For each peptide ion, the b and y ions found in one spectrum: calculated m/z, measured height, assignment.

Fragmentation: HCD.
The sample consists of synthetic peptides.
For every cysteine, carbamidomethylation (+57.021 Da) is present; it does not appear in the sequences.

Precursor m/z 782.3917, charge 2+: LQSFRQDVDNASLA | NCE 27
203.1390:410[y2]  242.1499:474[b2]  290.1711:128[y3]  329.1819:64[b3]  361.2082:38[y4]  438.2221:38[b7 2+]  475.2511:13[y5]  487.7563:64[b8 2+]
545.2698:192[b9 2+]  590.2780:26[y6]  602.2913:526[b10 2+]  637.8098:1000[b11 2+]  681.3259:449[b12 2+]  737.8679:64[b13 2+]  760.4100:64[b6]  875.4370:256[b7]
974.5054:385[b8]  1088.5331:26[y10]  1089.5323:321[b9]  1203.5753:179[b10]  1235.6014:26[y11]  1274.6124:359[b11]  1322.6335:192[y12]  1361.6444:346[b12]

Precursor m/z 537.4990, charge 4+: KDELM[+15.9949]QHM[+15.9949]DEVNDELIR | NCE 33
175.1190:850[y1]  201.1472:30[y3 2+]  244.1292:100[b2]  288.2030:870[y2]  317.1493:20[b5 2+]  323.1819:30[y5 2+]  373.1718:50[b3]  380.2034:30[y6 2+]
401.2871:1000[y3]  430.5094:20[b10 3+]  449.7080:70[b7 2+]  486.2558:140[b4]  523.2257:50[b8 2+]  530.3297:390[y4]  580.7392:440[b9 2+]  645.2605:550[b10 2+]
645.3566:380[y5]  694.7947:130[b11 2+]  751.8162:40[b12 2+]  759.3995:250[y6]  809.3296:70[b13 2+]  898.4088:30[b7]

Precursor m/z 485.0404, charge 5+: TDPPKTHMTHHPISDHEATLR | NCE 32
175.1190:210[y1]  217.0819:460[b2]  288.2030:30[y2]  363.6983:280[y6 2+]  380.1999:250[y10 3+]  389.2507:230[y3]  421.2118:90[y7 2+]  425.8862:120[y11 3+]
460.2878:760[y4]  464.7278:270[y8 2+]  471.5725:30[y12 3+]  505.2551:40[y13 3+]  521.2698:200[y9 2+]  548.9352:70[y14 3+]  569.7962:1000[y10 2+]  589.3304:580[y5]
594.6215:40[y15 3+]  628.3041:140[y16 3+]  638.3256:120[y11 2+]  671.0024:110[y17 3+]  703.3533:340[y18 3+]  726.3893:210[y6]  757.3790:30[y13 2+]  928.4483:350[y8]
941.9525:40[y16 2+]  1041.5323:80[y9]  1138.5851:190[y10]

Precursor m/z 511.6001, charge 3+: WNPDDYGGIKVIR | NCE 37
175.1190:370[y1]  258.1868:30[y4 2+]  288.2030:290[y2]  301.1295:120[b2]  343.2396:70[y6 2+]  371.7503:220[y7 2+]  387.2714:340[y3]  453.2820:410[y8 2+]
510.7955:250[y9 2+]  515.3664:510[y4]  568.3090:330[y10 2+]  616.8353:660[y11 2+]  628.4504:120[y5]  685.4719:280[y6]  742.4934:1000[y7]  905.3424:20[b8]
905.5567:460[y8]  1020.5837:370[y9]  1135.6106:380[y10]

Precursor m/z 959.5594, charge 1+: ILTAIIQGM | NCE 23
227.1754:20[b2]  335.1384:70[y3]  399.2602:390[b4]  448.2224:200[y4]  512.3442:1000[b5]  561.3065:90[y5]  625.4283:730[b6]  632.3436:60[y6]
733.3913:100[y7]  753.4869:570[b7]  810.5084:270[b8]

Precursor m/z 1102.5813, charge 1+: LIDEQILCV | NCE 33
227.1754:447[b2]  278.1169:316[y2]  342.2024:382[b3]  391.2010:92[y3]  471.2449:421[b4]  599.3035:1000[b5]  712.3876:408[b6]  825.4716:26[b7]